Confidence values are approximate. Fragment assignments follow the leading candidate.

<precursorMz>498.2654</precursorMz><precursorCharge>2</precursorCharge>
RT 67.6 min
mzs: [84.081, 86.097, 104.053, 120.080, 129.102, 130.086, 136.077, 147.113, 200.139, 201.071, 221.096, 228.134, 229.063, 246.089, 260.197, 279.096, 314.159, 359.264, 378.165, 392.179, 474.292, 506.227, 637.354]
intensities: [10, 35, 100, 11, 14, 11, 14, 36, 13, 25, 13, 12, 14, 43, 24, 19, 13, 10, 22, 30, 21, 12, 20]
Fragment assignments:
- 84.081: imm. K-NH3
- 86.097: imm. L/I
- 104.053: imm. M
- 129.102: y1-H2O
- 130.086: y1-NH3
- 136.077: imm. Y
- 147.113: y1
- 200.139: internal-NL-CO
- 228.134: internal-NL
- 229.063: b2-NH3
- 246.089: b2
- 260.197: y2
- 279.096: internal-YD
- 359.264: y3
- 378.165: internal-YDV
- 392.179: internal-LYD
- 474.292: y4
- 506.227: internal-NLYD
- 637.354: y5
Shortlist:
- MNLYDVIK 99%
Bonds covered: 6 of 7 | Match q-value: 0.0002 | Species: Streptococcus pneumoniae

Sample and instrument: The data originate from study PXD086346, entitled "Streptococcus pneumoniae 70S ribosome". The material is from Streptococcus pneumoniae TIGR4. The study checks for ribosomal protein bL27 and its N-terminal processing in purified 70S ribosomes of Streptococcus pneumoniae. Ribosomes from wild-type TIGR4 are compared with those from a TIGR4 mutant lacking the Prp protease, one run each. The sample: strain: TIGR4; material: purified 70S ribosome; genotype: wild type; extract: in-gel trypsin digest, three gel slices. Peptides were produced with trypsin as the protease. Measured on Q Exactive HF.